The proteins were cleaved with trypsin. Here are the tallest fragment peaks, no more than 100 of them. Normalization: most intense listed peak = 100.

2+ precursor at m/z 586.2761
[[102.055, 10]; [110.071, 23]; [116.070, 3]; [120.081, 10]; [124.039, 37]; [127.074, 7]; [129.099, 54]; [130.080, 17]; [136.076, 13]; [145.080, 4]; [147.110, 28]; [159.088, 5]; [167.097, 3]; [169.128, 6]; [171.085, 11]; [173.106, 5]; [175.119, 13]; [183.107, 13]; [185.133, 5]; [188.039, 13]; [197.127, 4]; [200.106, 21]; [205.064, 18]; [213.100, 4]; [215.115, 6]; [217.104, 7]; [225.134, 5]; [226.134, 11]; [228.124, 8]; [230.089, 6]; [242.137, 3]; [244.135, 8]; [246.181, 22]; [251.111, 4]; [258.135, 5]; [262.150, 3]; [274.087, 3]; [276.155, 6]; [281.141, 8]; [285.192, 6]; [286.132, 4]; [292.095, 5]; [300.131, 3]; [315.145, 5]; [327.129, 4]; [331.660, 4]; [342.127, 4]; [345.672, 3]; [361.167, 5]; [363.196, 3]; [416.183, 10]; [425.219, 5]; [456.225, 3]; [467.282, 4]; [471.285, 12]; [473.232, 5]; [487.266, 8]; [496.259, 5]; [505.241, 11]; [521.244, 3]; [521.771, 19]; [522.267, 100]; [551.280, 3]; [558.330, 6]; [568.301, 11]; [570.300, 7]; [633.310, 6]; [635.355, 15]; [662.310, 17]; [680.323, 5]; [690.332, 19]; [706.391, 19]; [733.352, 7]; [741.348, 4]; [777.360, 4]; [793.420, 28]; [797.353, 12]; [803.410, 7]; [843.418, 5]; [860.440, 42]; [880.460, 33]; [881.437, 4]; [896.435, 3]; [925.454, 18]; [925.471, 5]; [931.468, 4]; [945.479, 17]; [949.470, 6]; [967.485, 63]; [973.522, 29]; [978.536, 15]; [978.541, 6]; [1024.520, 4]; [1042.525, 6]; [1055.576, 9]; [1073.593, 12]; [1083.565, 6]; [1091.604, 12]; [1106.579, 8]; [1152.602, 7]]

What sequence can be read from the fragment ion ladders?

The precursor is at m/z 586.2761, its charge is 2+, and its neutral mass is 1170.538 Da.

From a start of water plus a proton (19.018), the y ions read from the C-terminal end:
y1 175.119: +156.101 = R
y2 262.150: +87.031 = S
y3 425.219: +163.069 = Y
y4 522.267: +97.048 = P
y5 635.355: +113.088 = L/I
y6 706.391: +71.036 = A
y7 793.420: +87.029 = S
y8 880.460: +87.040 = S
y9 967.485: +87.025 = S
Step from the final y ion to the whole peptide (MH+): 204.06 = possibly C + T, or G + M(+15.99) (order not shown)

In the b series, reading runs from the N-terminus and begins at a proton (1.007):
b2 205.064: +204.057 = possibly C + T, or G + M(+15.99) (order not shown)
b3 292.095: +87.031 = S

These singly charged ions give only part of the sequence: {204.057}SSSALPYSR. Any L could be I.

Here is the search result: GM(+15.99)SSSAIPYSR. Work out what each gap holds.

The gap of 204.057 is GM(+15.99), calculated 204.057.
Peptide mass: 1170.534 Da (calculated).

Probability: 99%
What each peak is: imm Y = 136.076; y1 = 175.119; b2 = 205.064; y2 = 262.150; b3-18 = 274.087; b3 = 292.095; y3 = 425.219; y4-17 = 505.241; y4 = 522.267; y5 = 635.355; y6 = 706.391; y7 = 793.420; y8 = 880.460; y9-18 = 949.470; y9 = 967.485